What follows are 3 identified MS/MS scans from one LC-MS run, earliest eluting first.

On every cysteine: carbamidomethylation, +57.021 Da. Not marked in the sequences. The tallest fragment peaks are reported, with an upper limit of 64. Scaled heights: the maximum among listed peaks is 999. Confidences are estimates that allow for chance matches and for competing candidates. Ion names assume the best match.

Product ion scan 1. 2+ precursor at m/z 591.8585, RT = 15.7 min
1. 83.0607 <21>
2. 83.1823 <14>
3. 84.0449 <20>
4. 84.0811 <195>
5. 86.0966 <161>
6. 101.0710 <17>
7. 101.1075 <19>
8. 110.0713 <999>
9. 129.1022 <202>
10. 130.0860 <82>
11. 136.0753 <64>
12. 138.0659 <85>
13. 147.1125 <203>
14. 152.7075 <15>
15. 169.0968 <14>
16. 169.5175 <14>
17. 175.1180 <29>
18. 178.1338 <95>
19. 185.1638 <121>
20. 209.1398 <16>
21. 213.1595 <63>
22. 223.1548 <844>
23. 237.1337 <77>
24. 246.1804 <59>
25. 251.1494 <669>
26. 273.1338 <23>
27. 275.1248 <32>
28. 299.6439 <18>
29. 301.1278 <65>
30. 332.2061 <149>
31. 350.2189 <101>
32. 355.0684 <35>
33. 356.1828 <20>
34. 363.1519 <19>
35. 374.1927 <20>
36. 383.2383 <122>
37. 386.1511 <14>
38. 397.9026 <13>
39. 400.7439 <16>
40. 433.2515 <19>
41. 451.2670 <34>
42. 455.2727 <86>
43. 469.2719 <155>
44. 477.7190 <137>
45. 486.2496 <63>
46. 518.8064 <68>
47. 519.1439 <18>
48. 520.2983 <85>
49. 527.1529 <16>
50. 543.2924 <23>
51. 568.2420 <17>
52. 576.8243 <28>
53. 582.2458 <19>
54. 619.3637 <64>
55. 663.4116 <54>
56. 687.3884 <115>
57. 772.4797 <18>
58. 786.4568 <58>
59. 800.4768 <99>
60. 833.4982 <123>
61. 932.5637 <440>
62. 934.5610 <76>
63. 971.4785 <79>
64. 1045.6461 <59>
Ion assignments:
m/z 84.0811: immonium K-NH3
m/z 86.0966: immonium L/I
m/z 101.1075: immonium K
m/z 110.0713: immonium H
m/z 129.1022: y1-H2O
m/z 130.0860: y1-NH3
m/z 147.1125: y1
m/z 185.1638: internal IV-CO
m/z 209.1398: internal VH-CO
m/z 213.1595: internal IV
m/z 223.1548: a2
m/z 237.1337: internal VH
m/z 246.1804: y2
m/z 251.1494: b2
m/z 275.1248: internal HH
m/z 332.2061: b3-H2O
m/z 350.2189: b3
m/z 374.1927: internal VHH
m/z 383.2383: y3
m/z 400.7439: b7²⁺
m/z 433.2515: b4-H2O
m/z 451.2670: b4
m/z 469.2719: b8²⁺
m/z 518.8064: b9²⁺
m/z 520.2983: y4
m/z 619.3637: y5
m/z 663.4116: b6
m/z 772.4797: a7
m/z 800.4768: b7
m/z 833.4982: y7
m/z 932.5637: y8
m/z 1045.6461: y9
Best hit: HIVTIVHHVK
Probability correct: 99%
Neutral mass: 1181.702 Da

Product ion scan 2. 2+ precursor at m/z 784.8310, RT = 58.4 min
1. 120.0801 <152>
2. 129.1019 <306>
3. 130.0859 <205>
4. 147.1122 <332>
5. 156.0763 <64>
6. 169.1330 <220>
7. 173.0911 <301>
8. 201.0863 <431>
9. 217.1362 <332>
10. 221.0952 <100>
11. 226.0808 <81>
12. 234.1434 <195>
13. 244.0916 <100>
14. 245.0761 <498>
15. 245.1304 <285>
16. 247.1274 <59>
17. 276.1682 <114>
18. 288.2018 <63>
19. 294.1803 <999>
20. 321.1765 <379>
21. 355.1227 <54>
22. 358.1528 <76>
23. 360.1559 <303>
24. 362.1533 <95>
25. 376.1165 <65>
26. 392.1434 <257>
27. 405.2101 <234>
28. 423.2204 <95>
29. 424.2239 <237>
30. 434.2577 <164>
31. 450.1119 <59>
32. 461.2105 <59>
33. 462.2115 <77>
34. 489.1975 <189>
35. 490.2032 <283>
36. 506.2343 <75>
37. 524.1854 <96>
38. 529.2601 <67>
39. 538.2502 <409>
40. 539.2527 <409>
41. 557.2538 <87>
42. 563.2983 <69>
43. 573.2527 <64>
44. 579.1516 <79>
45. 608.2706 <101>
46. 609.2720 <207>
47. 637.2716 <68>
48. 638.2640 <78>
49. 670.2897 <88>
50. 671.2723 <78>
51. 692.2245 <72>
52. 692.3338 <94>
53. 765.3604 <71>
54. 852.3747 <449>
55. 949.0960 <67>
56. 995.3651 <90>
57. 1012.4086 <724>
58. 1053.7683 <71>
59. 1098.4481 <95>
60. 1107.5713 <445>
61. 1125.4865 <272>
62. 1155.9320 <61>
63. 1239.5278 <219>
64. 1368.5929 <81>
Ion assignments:
m/z 129.1019: y1-H2O
m/z 130.0859: y1-NH3
m/z 147.1122: y1
m/z 173.0911: a2
m/z 201.0863: b2
m/z 234.1434: y2
m/z 321.1765: y3
m/z 434.2577: y4
m/z 450.1119: internal CCE
m/z 529.2601: a5
m/z 557.2538: b5
m/z 563.2983: y5
m/z 579.1516: internal CCEE
m/z 692.3338: y6
m/z 852.3747: y7
m/z 995.3651: y8-NH3
m/z 1012.4086: y8
m/z 1125.4865: y9
m/z 1239.5278: y10
Best hit: AEENLCCEELSSK
Probability correct: 99%
Neutral mass: 1567.647 Da

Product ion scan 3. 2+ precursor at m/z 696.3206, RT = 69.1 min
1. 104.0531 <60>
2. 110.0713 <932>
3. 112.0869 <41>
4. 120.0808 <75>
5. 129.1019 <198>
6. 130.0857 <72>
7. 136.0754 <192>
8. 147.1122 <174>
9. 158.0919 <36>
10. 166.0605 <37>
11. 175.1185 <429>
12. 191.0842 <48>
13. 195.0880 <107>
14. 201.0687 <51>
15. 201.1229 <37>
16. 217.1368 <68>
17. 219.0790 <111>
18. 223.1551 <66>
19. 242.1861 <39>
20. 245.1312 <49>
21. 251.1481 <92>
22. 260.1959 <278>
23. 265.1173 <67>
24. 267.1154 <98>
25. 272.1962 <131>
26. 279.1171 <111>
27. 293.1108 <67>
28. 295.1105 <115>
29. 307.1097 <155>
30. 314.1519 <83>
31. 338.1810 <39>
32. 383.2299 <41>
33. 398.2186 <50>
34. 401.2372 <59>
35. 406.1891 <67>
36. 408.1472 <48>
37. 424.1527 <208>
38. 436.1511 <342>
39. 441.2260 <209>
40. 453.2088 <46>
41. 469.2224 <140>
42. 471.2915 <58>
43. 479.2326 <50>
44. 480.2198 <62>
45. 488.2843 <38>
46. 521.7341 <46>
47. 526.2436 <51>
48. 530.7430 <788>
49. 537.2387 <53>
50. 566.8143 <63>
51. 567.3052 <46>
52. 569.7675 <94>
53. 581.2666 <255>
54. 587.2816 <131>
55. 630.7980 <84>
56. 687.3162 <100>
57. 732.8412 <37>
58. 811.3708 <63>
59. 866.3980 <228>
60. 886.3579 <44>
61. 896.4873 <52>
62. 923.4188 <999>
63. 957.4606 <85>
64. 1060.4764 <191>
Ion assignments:
m/z 104.0531: immonium M
m/z 110.0713: immonium H
m/z 112.0869: immonium R-NH3
m/z 136.0754: immonium Y
m/z 158.0919: y1-NH3
m/z 175.1185: y1
m/z 191.0842: a2
m/z 195.0880: internal HG
m/z 201.0687: b2-H2O
m/z 201.1229: internal SL
m/z 219.0790: b2
m/z 223.1551: internal LH-CO
m/z 251.1481: internal LH
m/z 314.1519: b3-H2O
m/z 338.1810: internal SLH
m/z 406.1891: b8²⁺
m/z 441.2260: a4
m/z 453.2088: y3
m/z 469.2224: b4
m/z 521.7341: y9-H2O²⁺
m/z 526.2436: b5
m/z 530.7430: y9²⁺
m/z 581.2666: y4
m/z 587.2816: y10²⁺
m/z 630.7980: y11²⁺
m/z 687.3162: precursor-H2O²⁺
m/z 811.3708: b8
m/z 866.3980: y7
m/z 923.4188: y8
m/z 1060.4764: y9
Best hit: MSLHGGIDQYDR
Probability correct: 99%
Neutral mass: 1390.627 Da

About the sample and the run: Species of origin: Homo sapiens. Sample conditions: strain: K562; treatment: none (nuclear proteome); extract: nuclear extract, FASP digest; method: label-free, SAX fractionation; fraction: SAX pH 8. The data were collected using HCD fragmentation.